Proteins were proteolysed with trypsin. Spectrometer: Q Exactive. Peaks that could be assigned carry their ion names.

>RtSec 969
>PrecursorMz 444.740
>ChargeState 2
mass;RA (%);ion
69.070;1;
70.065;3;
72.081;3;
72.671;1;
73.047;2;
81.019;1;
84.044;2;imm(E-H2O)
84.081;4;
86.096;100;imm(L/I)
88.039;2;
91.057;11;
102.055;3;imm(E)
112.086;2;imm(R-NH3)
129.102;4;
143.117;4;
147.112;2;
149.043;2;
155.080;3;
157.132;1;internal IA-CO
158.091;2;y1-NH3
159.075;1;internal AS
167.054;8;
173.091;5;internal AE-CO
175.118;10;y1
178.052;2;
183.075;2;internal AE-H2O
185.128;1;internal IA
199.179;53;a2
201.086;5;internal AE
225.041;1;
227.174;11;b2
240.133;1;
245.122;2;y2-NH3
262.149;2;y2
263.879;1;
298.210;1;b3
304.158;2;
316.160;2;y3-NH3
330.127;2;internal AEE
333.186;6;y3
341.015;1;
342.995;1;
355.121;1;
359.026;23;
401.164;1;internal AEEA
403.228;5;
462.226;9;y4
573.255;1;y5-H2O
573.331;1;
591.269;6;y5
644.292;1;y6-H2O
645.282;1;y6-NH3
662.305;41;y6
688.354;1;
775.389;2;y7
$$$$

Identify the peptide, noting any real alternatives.
LIAEEASR
Est. probability: 99%

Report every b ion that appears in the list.
b2 and b3.